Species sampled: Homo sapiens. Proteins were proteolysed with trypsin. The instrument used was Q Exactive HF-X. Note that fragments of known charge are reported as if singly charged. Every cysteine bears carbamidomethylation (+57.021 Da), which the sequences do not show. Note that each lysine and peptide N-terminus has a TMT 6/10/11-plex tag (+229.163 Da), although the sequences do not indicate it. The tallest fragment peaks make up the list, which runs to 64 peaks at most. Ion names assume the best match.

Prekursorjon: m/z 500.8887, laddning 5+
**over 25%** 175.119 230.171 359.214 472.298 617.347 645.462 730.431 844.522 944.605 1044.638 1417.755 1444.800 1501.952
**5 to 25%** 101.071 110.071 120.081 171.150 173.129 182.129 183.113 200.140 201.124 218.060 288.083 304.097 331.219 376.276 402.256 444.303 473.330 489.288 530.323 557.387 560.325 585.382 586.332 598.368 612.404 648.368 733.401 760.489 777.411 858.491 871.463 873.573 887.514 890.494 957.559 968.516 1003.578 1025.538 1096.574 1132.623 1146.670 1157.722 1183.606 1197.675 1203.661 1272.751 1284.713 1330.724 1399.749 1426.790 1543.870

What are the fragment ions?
[(175.119, "y_1"), (844.522, "y_5"), (472.298, "y_6++"), (1044.638, "y_7"), (1157.722, "y_8"), (1272.751, "y_9"), (1444.800, "y_11"), (1543.870, "y_12"), (331.219, "b_1"), (402.256, "b_2"), (489.288, "b_3"), (560.325, "b_4"), (617.347, "b_5"), (730.431, "b_6"), (858.491, "b_7"), (957.559, "b_8"), (612.404, "y_3-NH3"), (1426.790, "y_11-H2O"), (173.129, "int(TV-CO)"), (183.113, "int(TV-H2O)"), (201.124, "int(TV)"), (288.083, "int(GDD)"), (101.071, "imm. Q"), (230.171, "tag ion")]

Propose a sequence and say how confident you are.
TASAGIQVVGDDLTVTNPKR
Match confidence: 99%

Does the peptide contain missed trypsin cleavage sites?
Yes, 1: after K19.